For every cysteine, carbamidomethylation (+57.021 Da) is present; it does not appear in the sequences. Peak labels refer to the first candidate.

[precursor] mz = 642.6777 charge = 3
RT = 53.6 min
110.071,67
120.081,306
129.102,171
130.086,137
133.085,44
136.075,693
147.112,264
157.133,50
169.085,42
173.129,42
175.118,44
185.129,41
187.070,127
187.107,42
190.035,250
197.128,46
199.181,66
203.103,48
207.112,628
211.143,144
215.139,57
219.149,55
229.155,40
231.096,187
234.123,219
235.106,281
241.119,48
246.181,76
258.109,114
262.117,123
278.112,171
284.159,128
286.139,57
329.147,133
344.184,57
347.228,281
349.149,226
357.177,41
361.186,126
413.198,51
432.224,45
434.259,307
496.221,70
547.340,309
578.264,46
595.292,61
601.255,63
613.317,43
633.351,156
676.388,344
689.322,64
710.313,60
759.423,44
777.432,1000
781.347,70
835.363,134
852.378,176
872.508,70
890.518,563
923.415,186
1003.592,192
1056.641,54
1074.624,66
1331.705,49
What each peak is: 147.11 (y1 +K); 246.18 (y2 +V); 347.23 (y3 +T); 434.26 (y4 +S); 547.34 (y5 +L); 676.39 (y6 +E); 777.43 (y7 +T); 890.52 (y8 +L); 1003.59 (y9 +L); 1074.62 (y10 +A); 235.11 (b2 +AY); 349.15 (b3 +N); 496.22 (b4 +F); 595.29 (b5 +V); 710.31 (b6 +D); 781.35 (b7 +A); 852.38 (b8 +A); 923.42 (b9 +A); 129.10 (y1-H2O); 130.09 (y1-NH3); 229.16 (y2-NH3); 759.42 (y7-H2O); 872.51 (y8-H2O); 1056.64 (y10-H2O); 578.26 (b5-NH3); 835.36 (b8-NH3); 207.11 (a2); 157.13 (int(AL-CO)); 185.13 (int(AL)); 187.07 (int(DA)); 197.13 (int(LT-H2O)); 203.10 (int(TE-CO)); 215.14 (int(LT)); 231.10 (int(TE)); 234.12 (int(NF-CO)); 258.11 (int(DAA)); 262.12 (int(NF)); 278.11 (int(YN)); 286.14 (int(VDA)); 357.18 (int(VDAA)); 361.19 (int(NFV)); 120.08 (Imm-F); 136.08 (Imm-Y)
Best hit: AYNFVDAAALLTELSTVK 0.99
Monoisotopic mass: 1925.0146 Da | Error: -1.7 ppm | Explained intensity: 83% | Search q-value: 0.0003 | Precursor neutral mass: 1925.011 Da

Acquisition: Proteins were digested with trypsin. Fragment spectra were generated by HCD and measured on Q Exactive.